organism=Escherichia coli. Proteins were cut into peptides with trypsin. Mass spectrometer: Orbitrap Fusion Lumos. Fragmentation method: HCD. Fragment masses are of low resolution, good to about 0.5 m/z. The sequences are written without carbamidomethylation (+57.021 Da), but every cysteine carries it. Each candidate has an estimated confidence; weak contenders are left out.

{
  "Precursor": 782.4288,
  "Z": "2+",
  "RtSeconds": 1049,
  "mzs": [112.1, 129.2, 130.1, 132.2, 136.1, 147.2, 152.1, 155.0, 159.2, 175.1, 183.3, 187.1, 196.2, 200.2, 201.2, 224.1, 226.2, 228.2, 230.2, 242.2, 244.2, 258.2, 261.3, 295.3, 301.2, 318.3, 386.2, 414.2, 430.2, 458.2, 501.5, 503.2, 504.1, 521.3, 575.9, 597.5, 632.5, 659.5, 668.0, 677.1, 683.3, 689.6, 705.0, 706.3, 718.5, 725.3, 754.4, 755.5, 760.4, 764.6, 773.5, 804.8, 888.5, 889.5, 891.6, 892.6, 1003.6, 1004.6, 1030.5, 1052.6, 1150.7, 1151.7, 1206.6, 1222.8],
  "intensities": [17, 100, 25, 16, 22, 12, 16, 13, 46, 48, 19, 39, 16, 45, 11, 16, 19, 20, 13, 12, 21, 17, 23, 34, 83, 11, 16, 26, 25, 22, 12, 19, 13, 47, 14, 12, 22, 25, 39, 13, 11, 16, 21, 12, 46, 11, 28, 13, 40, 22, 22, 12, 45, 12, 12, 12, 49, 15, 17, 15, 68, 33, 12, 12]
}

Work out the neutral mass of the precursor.
1562.843 Da, obtained as 2 × (m/z − 1.00728).

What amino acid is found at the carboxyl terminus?
Arginine (R).

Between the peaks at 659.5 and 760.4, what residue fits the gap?
The gap is 100.9, which matches threonine (T), residue mass 101.0.

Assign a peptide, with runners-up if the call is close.
SVNIFDKTGAEVKR
Conf.: 0.99

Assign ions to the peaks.
a2 (159.2), y1 (175.1), b2 (187.1), b3 (301.2), a4 (386.2), b4 (414.2), y10++ (575.9), y11++ (632.5), y6 (659.5), y12++ (689.6), y7 (760.4), parent-H2O++ (773.5), y8 (888.5), y8 iso1 (889.5), y9 (1003.6), y9 iso1 (1004.6), y10 (1150.7), y10 iso1 (1151.7)

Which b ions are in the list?
b2, b3 and b4.

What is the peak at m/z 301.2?
The signal at m/z 301.2 corresponds to b3, namely the first 3 residues (SVN), charge 1+.

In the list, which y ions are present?
y1, y6, y7, y8, y9, y10, y11 and y12.